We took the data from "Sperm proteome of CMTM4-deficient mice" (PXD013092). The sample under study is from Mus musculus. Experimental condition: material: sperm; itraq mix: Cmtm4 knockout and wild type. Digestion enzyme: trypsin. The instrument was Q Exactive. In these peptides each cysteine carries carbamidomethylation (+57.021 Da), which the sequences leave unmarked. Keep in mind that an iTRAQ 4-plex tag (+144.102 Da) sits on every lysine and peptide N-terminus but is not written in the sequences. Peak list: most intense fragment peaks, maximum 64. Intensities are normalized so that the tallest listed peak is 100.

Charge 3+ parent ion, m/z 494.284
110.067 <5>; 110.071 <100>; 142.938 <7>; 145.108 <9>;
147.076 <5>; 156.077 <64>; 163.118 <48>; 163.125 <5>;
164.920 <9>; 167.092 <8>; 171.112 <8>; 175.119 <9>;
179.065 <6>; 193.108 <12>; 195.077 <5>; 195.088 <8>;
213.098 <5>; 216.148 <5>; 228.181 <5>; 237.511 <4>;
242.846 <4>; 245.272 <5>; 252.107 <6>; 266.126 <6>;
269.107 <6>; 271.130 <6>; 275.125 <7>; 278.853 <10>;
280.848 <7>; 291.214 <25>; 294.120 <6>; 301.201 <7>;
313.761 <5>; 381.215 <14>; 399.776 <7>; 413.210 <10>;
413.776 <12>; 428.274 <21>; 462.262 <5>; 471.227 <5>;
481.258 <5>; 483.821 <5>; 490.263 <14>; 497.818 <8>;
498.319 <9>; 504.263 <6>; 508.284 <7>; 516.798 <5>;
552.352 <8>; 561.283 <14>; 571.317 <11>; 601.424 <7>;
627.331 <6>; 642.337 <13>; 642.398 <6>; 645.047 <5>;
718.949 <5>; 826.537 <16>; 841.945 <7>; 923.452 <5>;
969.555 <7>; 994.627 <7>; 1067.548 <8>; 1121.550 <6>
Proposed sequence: ALKGPAPAHGHH
Match confidence: probable, 90%
Calculated mass: 1479.8302 Da
Matched intensity: 36%
Cleavages seen: 5 of 11
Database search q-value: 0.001
Protein match: ATP synthase F(0) complex subunit j, mitochondrial (Atp5mj, P56379)
Protein positions: 47-58
Precursor neutral mass: 1479.830 Da
Ion assignments: 110.071 [imm H] | 145.108 [tag ion] | 156.077 [y1+] | 216.148 [b1+] | 266.126 [internal AHG] | 275.125 [y2-H2O+] | 413.776 [b6++] | 497.818 [b8++] | 498.319 [internal KGPA] | 601.424 [b3+] | 826.537 [b6+] | 994.627 [b8+]